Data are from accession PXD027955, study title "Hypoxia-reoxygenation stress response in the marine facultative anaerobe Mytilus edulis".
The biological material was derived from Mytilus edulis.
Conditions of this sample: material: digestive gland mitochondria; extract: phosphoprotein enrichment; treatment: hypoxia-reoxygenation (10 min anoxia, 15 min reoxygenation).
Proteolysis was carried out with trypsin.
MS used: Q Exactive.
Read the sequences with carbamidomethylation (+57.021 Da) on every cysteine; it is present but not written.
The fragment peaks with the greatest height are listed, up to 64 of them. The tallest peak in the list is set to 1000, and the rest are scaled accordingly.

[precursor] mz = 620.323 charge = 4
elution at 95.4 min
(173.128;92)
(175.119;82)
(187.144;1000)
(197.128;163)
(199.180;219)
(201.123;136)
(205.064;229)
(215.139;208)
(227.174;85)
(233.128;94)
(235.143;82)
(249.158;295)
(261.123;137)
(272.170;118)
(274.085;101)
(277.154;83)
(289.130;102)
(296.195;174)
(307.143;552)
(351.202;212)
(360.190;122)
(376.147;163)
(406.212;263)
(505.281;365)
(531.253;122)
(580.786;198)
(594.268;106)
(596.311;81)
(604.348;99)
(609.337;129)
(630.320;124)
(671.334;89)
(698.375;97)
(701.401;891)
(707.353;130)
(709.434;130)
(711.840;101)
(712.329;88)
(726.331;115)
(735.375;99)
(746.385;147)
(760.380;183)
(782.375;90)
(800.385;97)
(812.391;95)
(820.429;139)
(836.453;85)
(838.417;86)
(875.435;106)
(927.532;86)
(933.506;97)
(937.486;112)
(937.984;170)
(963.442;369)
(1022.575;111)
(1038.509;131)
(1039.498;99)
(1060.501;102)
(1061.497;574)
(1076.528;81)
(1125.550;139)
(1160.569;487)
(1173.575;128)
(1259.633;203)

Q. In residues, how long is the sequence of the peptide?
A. 22 residues.

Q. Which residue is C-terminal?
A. That is lysine (K).

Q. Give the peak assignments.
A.
187.14,a2
701.40,y6
307.14,y2
505.28,y4
406.21,y3
351.20,y6^2
215.14,b2
296.20,int PVV
937.98,y16^2+i
197.13,b2-H2O
937.49,y16^2
1022.58,y9
289.13,y2-H2O
604.35,y5
698.38,y12^2
836.45,y14^2
596.31,y15^3

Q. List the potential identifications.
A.
1. TIM(+15.99)GSVSDYLVHHAHIPVVVCK (0.99)
Apparently also in the isolation window: ILDPYVVGEEHYTVAR (3+), giving y1 175.12, b2 227.17, y5 609.34, y7 875.44, y9 1061.50, y10 1160.57, y11 1259.63